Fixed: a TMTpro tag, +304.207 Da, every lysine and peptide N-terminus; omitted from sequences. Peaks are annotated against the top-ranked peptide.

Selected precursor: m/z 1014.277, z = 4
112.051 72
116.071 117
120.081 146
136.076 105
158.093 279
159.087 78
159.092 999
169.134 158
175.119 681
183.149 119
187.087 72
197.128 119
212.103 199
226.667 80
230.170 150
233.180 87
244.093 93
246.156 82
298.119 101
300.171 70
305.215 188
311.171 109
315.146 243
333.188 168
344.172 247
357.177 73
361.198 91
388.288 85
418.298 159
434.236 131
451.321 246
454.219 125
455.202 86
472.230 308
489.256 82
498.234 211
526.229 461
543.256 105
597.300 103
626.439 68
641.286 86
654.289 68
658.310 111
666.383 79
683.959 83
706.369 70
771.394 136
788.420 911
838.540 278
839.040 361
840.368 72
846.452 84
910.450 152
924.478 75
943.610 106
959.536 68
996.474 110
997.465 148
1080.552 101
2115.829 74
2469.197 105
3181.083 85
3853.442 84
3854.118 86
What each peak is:
  451.321 y1
  626.439 y6²⁺
  838.540 y10²⁺
  943.610 y12²⁺
  666.383 b3
  910.450 b5
  1080.552 b7
  846.452 b5-CH4SO
  959.536 b6-CH4SO
  305.215 cleaved tag
  839.040 y10²⁺ 13C
Suggested sequence: TM[Oxidation]LEDLGMDDEGDDDPVPLPNVNAAILKK (prob. 0.90)
Mods: oxidation on M2; Formula: C157[13C]21H292N36[15N]6O59S2; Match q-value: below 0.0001; From protein: S-phase kinase-associated protein 1 (SKP1, P63208); Organism: Homo sapiens; Neutral mass: 4053.079 Da

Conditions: The sample under study is from Homo sapiens. Conditions of this sample: strain: LNCaP; material: nuclear lysate. The digesting enzyme was trypsin. The fragmentation method was HCD, and the measurements were made on Orbitrap Exploris 480.